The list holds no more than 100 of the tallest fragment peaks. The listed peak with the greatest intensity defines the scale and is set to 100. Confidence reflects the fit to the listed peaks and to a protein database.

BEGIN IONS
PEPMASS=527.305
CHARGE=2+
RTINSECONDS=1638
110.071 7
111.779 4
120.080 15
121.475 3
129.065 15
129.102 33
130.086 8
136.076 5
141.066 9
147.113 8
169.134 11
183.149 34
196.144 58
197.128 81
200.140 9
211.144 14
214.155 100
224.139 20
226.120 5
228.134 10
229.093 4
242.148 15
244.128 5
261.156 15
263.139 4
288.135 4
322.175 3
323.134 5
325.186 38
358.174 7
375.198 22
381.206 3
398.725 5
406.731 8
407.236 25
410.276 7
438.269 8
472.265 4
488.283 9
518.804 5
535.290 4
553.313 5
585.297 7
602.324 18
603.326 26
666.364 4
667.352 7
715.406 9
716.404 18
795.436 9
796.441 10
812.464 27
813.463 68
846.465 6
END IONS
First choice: QLPLNINNK
Chance of being right: 99%
Molecular formula: C46H80N14O14; Calculated mass: 1052.5978 Da; Matched intensity: 43%; Bond coverage: 7 of 8; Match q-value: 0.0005; Measured neutral mass: 1052.595 Da; Residues the ladder does not order: Q1-L2
Fragment ions:
y1-H2O	129.102
y1-NH3	130.086
y1	147.113
a2	214.155
b2-H2O	224.139
b2	242.148
y2-NH3	244.128
y2	261.156
b3-NH3	322.175
PLN internal	325.186
y3-NH3	358.174
y3	375.198
y7^2	406.731
LPLN internal	438.269
y4	488.283
y5-NH3	585.297
y5	602.324
y6	715.406
y7-NH3	795.436
y7	812.464

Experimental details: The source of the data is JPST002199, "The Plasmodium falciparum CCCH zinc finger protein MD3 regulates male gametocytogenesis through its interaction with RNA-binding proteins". Sample conditions: organism: Plasmodium falciparum. Proteins were cut into peptides with trypsin. Ions fragmented via HCD.